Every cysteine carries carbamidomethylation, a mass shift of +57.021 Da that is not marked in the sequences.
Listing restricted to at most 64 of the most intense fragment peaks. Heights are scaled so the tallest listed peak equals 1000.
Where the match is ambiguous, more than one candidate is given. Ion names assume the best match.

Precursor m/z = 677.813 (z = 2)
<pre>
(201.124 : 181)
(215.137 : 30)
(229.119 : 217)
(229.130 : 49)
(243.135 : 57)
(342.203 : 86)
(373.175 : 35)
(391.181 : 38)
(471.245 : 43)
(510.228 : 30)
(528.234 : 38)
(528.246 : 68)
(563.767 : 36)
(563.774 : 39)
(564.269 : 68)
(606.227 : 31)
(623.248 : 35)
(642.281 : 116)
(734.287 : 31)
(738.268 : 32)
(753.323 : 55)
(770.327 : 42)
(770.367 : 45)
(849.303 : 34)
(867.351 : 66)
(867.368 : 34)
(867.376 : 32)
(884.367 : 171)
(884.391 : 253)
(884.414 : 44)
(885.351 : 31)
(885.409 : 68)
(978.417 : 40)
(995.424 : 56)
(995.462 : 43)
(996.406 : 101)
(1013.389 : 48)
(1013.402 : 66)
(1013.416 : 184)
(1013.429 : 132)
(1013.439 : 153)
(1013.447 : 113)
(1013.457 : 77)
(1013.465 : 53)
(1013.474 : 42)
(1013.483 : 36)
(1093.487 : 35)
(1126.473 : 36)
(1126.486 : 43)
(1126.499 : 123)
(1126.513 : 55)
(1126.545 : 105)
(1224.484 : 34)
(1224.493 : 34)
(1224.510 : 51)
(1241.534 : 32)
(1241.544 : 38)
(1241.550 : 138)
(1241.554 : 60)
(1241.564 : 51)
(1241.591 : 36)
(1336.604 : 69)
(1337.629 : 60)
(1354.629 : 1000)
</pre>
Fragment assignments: y3 391.18 | y4 528.25 | y5 642.28 | y7 884.39 | y8 1013.43 | y9 1126.51 | y9^2+ 563.77 | y10 1241.53 | b2 229.12 | b3 342.20 | b4 471.25 | b9 1093.49 | y3-18 373.18 | y4-18 510.23 | y6-17 753.32 | y7-17 867.37 | y8-18 995.42 | y8-17 996.41 | y10-17 1224.51 | a2 201.12 | precursor 1354.63
Suggested sequence: IDIENQNHEDK - confident, 99%
Matched intensity: 50%
Cleavages seen: 8 of 10
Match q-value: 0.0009
Source protein: Hemocyanin (C7M84_018725, A0A3R7P7W3)
Position in protein: 478-488
Neutral mass: 1353.611 Da

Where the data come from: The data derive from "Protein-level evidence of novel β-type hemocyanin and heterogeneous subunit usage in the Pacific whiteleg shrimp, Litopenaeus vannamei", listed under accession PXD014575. Sample organism: Penaeus vannamei. Conditions of this sample: material: hemolymph. Enzyme used for proteolysis: trypsin. The instrument was TripleTOF 5600.